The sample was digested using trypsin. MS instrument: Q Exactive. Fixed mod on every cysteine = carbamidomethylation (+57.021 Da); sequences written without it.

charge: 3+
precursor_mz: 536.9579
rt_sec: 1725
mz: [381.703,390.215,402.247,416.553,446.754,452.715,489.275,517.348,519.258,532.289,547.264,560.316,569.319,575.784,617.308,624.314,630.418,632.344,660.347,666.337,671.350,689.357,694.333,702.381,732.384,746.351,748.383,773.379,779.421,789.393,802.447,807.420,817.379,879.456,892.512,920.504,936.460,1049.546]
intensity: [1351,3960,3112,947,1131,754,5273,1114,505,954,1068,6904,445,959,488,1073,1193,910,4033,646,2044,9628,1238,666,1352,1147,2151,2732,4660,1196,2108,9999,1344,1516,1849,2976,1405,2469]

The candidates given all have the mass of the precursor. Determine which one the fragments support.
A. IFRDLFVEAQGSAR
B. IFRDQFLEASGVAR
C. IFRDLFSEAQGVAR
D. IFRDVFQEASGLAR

Option B, IFRDQFLEASGVAR. How many b and y ions match? 3 for A, 11 for B, 4 for C and 2 for D.

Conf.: secure
Annotation: y(4) = 402.247; y(5) = 489.275; b(4) = 532.289; internal-FRDQ = 547.264; y(6) = 560.316; b(11)-NH3²⁺ = 624.314; b(5) = 660.347; y(12)-NH3²⁺ = 666.337; y(7)-H2O = 671.350; y(7) = 689.357; y(13)²⁺ = 748.383; a(6) = 779.421; b(6)-H2O = 789.393; y(8) = 802.447; b(6) = 807.420; a(7) = 892.512; b(7) = 920.504; b(8) = 1049.546